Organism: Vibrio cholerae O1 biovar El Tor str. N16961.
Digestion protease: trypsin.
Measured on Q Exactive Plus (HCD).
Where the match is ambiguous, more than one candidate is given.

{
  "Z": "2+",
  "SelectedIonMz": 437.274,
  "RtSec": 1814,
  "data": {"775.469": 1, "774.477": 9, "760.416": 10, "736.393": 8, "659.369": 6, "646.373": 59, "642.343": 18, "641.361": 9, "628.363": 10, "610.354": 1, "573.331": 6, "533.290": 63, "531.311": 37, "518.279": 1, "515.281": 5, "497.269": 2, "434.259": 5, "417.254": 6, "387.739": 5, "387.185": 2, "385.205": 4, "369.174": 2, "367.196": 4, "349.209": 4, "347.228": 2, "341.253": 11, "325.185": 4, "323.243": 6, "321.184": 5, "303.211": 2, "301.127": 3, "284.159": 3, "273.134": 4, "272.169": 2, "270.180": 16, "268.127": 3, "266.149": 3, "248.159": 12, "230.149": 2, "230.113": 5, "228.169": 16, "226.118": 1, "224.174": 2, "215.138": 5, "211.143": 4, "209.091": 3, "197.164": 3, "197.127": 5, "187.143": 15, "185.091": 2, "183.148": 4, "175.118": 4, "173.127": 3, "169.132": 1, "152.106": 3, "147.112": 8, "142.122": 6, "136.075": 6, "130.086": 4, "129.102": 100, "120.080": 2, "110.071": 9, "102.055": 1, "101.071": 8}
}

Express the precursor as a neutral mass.
The neutral mass is 872.533 Da, from (m/z − 1.00728) × 2.

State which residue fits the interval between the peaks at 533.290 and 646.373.
That is a gap of 113.083, so it matches leucine or isoleucine (L/I) (residue mass 113.084).

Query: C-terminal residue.
That is lysine (K).

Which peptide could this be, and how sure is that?
VKLPSTTK [confident]

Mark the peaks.
* 147.112 = y1 +K
* 248.159 = y2 +T
* 349.209 = y3 +T
* 533.290 = y5 +PS
* 646.373 = y6 +L
* 387.739 = y7^2 +K
* 228.169 = b2 +VK
* 341.253 = b3 +L
* 129.102 = y1-H2O
* 130.086 = y1-NH3
* 230.149 = y2-H2O
* 515.281 = y5-H2O
* 628.363 = y6-H2O
* 211.143 = b2-NH3
* 323.243 = b3-H2O
* 387.185 = internal-PSTT

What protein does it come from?
Maltose operon periplasmic protein, putative (VC_A1027, Q9KKS3), residues 45 to 52.